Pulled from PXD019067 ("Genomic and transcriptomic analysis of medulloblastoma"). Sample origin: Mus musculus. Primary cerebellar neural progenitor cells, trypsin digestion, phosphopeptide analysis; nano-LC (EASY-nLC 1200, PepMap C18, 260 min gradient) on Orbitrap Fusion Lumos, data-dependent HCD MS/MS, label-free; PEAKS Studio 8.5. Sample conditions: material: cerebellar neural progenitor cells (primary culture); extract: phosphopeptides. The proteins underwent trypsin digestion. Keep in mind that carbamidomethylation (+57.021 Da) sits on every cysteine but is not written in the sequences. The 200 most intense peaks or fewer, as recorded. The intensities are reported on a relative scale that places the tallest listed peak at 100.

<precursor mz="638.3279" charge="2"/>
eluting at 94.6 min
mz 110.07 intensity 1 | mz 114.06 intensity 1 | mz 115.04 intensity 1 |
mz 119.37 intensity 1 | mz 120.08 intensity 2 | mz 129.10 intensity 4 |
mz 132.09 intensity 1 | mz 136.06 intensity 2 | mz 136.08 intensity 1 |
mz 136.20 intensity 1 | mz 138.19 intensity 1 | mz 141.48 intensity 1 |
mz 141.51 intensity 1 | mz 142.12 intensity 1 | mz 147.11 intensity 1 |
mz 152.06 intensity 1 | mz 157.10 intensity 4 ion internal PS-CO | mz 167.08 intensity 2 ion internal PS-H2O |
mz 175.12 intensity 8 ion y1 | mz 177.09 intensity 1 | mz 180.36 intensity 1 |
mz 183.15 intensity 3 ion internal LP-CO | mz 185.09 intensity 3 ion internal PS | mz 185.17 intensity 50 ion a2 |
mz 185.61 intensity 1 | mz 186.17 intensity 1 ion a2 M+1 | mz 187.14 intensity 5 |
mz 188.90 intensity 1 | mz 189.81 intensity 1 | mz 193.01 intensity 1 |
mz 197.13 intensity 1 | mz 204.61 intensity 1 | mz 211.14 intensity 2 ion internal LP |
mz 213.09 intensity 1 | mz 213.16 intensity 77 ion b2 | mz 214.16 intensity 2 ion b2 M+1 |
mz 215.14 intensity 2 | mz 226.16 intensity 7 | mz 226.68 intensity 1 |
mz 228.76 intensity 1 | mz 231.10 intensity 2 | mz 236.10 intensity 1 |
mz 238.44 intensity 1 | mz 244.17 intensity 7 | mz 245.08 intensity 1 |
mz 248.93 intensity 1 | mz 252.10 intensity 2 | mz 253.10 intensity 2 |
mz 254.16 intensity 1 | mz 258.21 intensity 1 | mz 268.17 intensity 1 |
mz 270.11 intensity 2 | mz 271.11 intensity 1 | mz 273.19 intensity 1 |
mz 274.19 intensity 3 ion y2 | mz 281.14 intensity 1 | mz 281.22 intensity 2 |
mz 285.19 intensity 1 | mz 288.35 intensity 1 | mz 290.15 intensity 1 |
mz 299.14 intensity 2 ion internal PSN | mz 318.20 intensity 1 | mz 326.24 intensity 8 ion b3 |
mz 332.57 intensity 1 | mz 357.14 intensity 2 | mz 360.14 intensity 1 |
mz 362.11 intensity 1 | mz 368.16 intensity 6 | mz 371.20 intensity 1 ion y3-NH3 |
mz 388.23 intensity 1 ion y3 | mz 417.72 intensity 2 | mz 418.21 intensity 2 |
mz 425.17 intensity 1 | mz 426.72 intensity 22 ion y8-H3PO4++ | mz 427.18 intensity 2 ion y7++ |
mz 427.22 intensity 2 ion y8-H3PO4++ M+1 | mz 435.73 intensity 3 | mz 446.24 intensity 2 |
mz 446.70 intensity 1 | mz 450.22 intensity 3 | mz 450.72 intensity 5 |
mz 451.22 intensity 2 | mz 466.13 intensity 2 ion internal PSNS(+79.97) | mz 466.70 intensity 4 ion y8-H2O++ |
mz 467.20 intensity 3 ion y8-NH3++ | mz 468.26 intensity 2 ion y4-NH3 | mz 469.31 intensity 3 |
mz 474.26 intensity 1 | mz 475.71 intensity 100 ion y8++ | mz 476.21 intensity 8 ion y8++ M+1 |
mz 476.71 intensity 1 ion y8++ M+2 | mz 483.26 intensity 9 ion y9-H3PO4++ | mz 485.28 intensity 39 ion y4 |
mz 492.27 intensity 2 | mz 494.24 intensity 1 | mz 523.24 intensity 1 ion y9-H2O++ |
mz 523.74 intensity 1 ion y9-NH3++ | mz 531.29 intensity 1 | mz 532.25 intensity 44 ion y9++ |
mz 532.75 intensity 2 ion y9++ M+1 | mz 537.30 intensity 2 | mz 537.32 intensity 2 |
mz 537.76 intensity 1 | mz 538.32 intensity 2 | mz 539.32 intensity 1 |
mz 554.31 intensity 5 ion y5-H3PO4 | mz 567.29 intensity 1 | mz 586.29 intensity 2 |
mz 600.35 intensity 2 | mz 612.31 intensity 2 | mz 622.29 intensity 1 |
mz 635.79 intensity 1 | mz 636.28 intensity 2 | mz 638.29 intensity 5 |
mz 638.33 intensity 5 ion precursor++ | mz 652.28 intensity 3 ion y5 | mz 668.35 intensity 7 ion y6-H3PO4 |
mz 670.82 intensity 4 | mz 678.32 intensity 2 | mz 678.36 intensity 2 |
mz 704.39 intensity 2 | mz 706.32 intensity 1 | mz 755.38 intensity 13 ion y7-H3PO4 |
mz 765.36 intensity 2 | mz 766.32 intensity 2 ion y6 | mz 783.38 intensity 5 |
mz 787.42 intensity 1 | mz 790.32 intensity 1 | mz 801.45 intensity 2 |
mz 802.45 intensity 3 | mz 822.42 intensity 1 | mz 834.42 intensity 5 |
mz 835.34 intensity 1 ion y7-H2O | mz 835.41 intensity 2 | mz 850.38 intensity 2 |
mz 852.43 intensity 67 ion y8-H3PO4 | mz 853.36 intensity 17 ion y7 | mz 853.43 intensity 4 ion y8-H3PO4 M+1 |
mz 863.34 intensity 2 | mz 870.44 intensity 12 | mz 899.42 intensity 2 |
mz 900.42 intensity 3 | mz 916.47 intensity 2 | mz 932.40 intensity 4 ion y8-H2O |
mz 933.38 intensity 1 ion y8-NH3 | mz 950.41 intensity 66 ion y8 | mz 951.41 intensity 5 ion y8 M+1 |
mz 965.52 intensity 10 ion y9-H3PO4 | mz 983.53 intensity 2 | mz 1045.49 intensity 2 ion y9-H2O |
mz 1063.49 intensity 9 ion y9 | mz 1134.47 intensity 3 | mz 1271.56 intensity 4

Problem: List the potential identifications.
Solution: LVLPSNS(+79.97)PNVR
Match probability: 99%